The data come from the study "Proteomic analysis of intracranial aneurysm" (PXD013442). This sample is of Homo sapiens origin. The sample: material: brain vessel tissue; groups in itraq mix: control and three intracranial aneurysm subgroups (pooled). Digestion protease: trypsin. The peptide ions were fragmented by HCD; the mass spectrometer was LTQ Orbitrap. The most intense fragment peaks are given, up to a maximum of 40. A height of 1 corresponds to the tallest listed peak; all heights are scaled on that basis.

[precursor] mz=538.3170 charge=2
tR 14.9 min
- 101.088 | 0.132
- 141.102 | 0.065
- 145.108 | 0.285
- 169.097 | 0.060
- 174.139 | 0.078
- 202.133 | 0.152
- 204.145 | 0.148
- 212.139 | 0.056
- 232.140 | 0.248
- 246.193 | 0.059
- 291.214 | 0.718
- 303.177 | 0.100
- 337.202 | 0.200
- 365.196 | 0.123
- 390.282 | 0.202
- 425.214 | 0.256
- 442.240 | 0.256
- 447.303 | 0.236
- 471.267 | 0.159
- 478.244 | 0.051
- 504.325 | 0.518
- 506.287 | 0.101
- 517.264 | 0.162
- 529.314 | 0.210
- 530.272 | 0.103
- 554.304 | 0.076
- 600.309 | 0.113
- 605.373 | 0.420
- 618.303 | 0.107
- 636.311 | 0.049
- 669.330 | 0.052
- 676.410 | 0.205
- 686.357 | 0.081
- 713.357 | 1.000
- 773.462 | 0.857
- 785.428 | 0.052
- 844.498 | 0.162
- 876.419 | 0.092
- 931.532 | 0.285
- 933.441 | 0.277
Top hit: [iTRAQ4plex]-SAPATGGVK[iTRAQ4plex]
Confidence: high
PTMs: an iTRAQ 4-plex tag on the N-terminus and an iTRAQ 4-plex tag on K9
Chemical formula: C41[13C]6H82N12[15N]2O14
Calculated monoisotopic mass: 1074.6277 Da
Precursor mass error: -7.7 ppm
Matched intensity: 56%
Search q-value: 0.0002
Order taken from the database: none
Peak annotations: 141.10 internal-AP-28, 145.11 intact tag, 169.10 internal-AP, 204.15 a1, 232.14 b1, 291.21 y1, 303.18 b2, 390.28 y2, 447.30 y3, 471.27 b4, 504.33 y4, 529.31 parent-18(2+), 554.30 b5-18, 605.37 y5, 676.41 y6, 686.36 b7, 773.46 y7, 785.43 b8, 844.50 y8